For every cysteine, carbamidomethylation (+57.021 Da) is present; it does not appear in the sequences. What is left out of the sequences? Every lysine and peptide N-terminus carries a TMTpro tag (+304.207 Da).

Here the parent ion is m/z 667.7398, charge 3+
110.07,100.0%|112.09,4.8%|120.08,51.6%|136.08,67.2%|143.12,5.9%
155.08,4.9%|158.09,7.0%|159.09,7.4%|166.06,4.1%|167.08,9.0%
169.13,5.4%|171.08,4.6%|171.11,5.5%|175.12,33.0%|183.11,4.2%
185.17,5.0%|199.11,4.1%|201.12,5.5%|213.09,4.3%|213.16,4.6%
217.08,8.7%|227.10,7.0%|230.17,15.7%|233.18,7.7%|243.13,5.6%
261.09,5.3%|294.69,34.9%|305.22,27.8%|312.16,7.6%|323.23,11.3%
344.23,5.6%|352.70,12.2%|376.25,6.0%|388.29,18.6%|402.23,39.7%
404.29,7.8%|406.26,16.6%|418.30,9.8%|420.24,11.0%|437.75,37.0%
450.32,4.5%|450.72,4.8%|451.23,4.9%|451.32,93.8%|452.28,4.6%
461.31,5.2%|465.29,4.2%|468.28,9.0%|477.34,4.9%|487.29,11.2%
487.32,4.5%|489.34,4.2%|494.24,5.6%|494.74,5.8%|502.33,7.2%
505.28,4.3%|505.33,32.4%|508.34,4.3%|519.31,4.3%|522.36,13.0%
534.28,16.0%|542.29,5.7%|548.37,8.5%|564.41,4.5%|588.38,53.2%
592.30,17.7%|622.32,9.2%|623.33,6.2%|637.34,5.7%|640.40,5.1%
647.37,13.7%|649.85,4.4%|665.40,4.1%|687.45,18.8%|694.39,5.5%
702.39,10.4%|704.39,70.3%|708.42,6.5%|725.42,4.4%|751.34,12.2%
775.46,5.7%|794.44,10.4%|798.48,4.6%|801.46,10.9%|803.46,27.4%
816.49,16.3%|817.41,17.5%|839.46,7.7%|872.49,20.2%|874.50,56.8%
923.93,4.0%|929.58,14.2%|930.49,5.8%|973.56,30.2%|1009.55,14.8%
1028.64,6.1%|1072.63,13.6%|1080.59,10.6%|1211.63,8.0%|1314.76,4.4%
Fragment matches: 451.32 (y1 +K), 588.38 (y2 +H), 294.69 (y2²⁺), 687.45 (y3 +V), 344.23 (y3²⁺), 816.49 (y4 +E), 929.58 (y5 +L), 465.29 (y5²⁺), 1028.64 (y6 +V), 452.28 (y10³⁺), 420.24 (b1 +D), 534.28 (b2 +N), 647.37 (b3 +I), 704.39 (b4 +G), 803.46 (b5 +V), 874.50 (b6 +A), 973.56 (b7 +V), 1072.63 (b8 +V), 1314.76 (b10 +LE), 798.48 (y4-H2O), 640.40 (y9-H2O²⁺), 775.46 (a5), 143.12 (int. IG-CO), 171.11 (int. IG), 185.17 (int. VL-CO), 213.16 (int. VL), 243.13 (int. LE), 110.07 (immonium H), 305.22 (intact tag)
Best hit: DNIGVAVVLEVHK
Reliability: confident
PTMs: only the fixed ones
Formula: C78[13C]14H155N19[15N]4O25
Monoisotopic mass: 2000.1916 Da
Bond coverage: 12 of 12
Source protein: CCR4-NOT transcription complex subunit 6-like (CNOT6L, Q96LI5)
Neutral mass: 2000.198 Da
Order not shown by the fragments: none

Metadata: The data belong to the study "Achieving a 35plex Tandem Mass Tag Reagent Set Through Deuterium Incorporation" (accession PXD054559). The material is from Homo sapiens. Recorded for this sample: material: cells. Peptides were generated by digestion with trypsin. Fragmented by HCD.